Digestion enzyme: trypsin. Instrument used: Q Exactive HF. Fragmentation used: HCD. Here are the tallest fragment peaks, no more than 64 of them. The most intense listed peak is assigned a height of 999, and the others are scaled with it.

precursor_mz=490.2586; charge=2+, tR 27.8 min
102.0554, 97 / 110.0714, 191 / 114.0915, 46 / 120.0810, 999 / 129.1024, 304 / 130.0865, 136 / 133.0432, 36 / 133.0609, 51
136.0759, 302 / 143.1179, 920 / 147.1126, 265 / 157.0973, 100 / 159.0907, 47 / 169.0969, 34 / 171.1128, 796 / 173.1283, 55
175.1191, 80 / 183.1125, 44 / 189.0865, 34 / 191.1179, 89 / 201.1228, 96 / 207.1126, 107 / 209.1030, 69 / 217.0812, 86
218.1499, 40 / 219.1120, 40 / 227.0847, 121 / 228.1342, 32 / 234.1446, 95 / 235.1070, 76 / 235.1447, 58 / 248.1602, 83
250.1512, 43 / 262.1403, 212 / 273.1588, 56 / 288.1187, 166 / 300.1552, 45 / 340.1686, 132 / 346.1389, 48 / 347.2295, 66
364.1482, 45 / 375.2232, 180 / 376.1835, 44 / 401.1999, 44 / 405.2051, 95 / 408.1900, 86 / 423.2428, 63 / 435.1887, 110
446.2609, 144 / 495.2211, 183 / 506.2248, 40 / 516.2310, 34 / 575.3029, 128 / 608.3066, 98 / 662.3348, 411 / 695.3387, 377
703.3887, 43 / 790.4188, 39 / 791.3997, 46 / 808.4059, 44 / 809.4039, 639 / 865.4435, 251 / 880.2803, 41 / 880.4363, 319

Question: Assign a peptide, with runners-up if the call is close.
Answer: VAFSEALDK
Confidence: 0.99

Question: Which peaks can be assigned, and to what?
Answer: imm. E (102.0554) | imm. F (120.0810) | y1-H2O (129.1024) | y1-NH3 (130.0865) | a2 (143.1179) | y1 (147.1126) | b2 (171.1128) | internal-SE-CO (189.0865) | internal-AF-CO (191.1179) | internal-FS-CO (207.1126) | internal-SE (217.0812) | internal-AF (219.1120) | internal-FS (235.1070) | y2 (262.1403) | internal-SEA (288.1187) | internal-ALD (300.1552) | internal-FSE-H2O (346.1389) | internal-FSE (364.1482) | y3 (375.2232) | internal-SEAL (401.1999) | y7^2 (405.2051) | internal-AFSE (435.1887) | y4 (446.2609) | y5 (575.3029) | y6 (662.3348) | y7-H2O (791.3997) | y7 (809.4039) | y8 (880.4363)

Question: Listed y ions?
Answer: y1, y2, y3, y4, y5, y6, y7 and y8.

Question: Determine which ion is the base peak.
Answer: m/z 120.0810 corresponds to imm. F, i.e. the immonium ion of phenylalanine.

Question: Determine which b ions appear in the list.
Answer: b2.